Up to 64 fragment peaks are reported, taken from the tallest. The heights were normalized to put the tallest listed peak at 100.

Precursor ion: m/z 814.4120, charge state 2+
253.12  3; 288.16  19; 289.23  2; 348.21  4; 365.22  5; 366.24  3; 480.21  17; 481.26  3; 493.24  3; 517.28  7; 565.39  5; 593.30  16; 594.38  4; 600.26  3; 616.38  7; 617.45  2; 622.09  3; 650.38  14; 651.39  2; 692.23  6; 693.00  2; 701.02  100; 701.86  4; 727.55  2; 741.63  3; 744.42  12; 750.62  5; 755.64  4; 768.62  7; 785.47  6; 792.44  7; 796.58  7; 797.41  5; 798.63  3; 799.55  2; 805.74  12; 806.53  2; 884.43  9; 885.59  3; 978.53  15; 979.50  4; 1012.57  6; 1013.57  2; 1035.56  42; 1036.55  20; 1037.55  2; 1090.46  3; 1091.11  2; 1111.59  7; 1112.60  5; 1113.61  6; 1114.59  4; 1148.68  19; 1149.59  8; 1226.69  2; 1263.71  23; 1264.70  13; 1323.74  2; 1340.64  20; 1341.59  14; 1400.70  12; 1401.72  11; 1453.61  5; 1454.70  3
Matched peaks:
y_2 +IR: 288.16
y_4 +ND: 517.28
y_5 +V: 616.38
y_6 +Q: 744.42
y_8 +YA: 978.53
y_9 +G: 1035.56
y_10 +L: 1148.68
y_11 +D: 1263.71
y_12 +H: 1400.70
y_12++: 701.02
b_3 +[+57.0215]-AVH: 365.22
b_4 +D: 480.21
b_5 +L: 593.30
b_6 +G: 650.38
b_8 +YA: 884.43
b_9 +Q: 1012.57
b_10 +V: 1111.59
b_12 +ND: 1340.64
b_13 +I: 1453.61
b_3-NH3: 348.21
b_12-NH3: 1323.74
a_5: 565.39
a_7: 785.47
prec-H2O++: 805.74
b_4 isotope: 481.26
b_5 isotope: 594.38
y_5 isotope: 617.45
b_6 isotope: 651.39
b_8 isotope: 885.59
y_8 isotope: 979.50
b_9 isotope: 1013.57
y_9 isotope: 1036.55
b_10 isotope: 1112.60
y_10 isotope: 1149.59
y_11 isotope: 1264.70
b_12 isotope: 1341.59
y_12 isotope: 1401.72
b_13 isotope: 1454.70
First choice: [+57.0215]-AVHDLGYAQVNDIR - high
Modifications: carbamidomethylation on the N-terminus; Calculated monoisotopic mass: 1626.8114 Da; Mass error: -1.2 ppm; Share of listed intensity explained: 84%; Backbone bonds with an ion: 10 of 13; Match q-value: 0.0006; Protein's organism: Staphylococcus aureus; Precursor neutral mass: 1626.809 Da

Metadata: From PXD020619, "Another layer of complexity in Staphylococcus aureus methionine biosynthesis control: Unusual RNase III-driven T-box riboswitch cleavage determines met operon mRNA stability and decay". Sample organism: Staphylococcus aureus subsp. aureus str. Newman. The sample: strain: Newman; material: cells; medium: chemically defined medium without methionine; treatment: methionine addition after methionine deprivation; dose: 10 mM methionine; time: 240 min after methionine addition; method: Orbitrap Elite, label-free. Peptides were produced with trypsin as the protease. Tandem mass spectra were obtained by CID. MS2 resolution: low (0.5 m/z tolerance).